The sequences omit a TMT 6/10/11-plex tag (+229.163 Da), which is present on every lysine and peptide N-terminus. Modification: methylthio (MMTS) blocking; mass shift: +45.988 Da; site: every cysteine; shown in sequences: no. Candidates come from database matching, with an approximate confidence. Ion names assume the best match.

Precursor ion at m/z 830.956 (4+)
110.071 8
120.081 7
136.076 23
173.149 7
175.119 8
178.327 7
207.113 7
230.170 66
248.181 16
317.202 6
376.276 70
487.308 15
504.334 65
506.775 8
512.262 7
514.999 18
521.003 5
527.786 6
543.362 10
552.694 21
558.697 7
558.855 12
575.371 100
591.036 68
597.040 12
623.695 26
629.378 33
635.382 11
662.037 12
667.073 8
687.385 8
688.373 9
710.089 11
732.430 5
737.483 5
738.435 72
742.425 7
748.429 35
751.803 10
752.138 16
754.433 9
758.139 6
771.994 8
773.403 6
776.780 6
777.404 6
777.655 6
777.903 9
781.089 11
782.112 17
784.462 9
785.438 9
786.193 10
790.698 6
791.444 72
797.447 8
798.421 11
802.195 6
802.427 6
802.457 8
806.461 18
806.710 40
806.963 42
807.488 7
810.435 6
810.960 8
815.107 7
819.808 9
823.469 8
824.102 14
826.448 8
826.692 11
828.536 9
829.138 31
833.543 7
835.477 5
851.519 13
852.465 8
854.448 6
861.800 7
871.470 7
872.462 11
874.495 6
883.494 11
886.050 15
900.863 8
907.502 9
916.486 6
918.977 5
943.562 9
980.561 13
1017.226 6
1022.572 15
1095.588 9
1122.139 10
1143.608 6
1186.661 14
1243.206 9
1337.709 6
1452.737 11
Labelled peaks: y1 (376.276); y2 (504.334); y3 (575.371); y4 (738.435); y5 (851.519); y6 (980.561); y7 (1095.588); y9 (1337.709); y10 (1452.737); b1 (317.202); b6++ (558.855); b7++ (737.483); b10+++ (623.695); b11+++ (662.037); b14+++ (781.089); b15+++ (824.102); b16+++ (861.800); y2-NH3 (487.308); b8-H3PO4++ (771.994); b9-H3PO4++ (828.536); b10-H3PO4++ (886.050); b11-H3PO4++ (943.562); b14-H3PO4++ (1122.139); b15-H3PO4++ (1186.661); b16-H3PO4++ (1243.206); parent-H3PO4++++ (806.461); parent-H2O++++ (826.448); parent-NH3++++ (826.692); immonium Y (136.076); cleaved tag (230.170); parent-H3PO4++++ iso1 (806.710); parent-H3PO4++++ iso2 (806.963)
Best candidate: SVTKLEKS[Phospho]IDDLEDELYAQK (0.95)
Modifications: phosphorylation on S8 | Formula: C133[13C]16H247N28[15N]4O49P | Cleavages seen: 12 of 19 | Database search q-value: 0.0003 | Organism: Mus musculus | Measured neutral mass: 3319.795 Da | Stretches of unproven order: V2-E6, S8-D10, L12-E13

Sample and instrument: Sample organism: Mus musculus. Recorded for this sample: strain: C57BL/6J; material: quadriceps muscle; extract: TiO2 phosphopeptide enrichment (acetyl-lysine flow-through); sex: male; mixed groups: young, aged, aged + Corylin, pooled reference. The peptides come from proteins digested with trypsin. Data were collected on Orbitrap Fusion Lumos.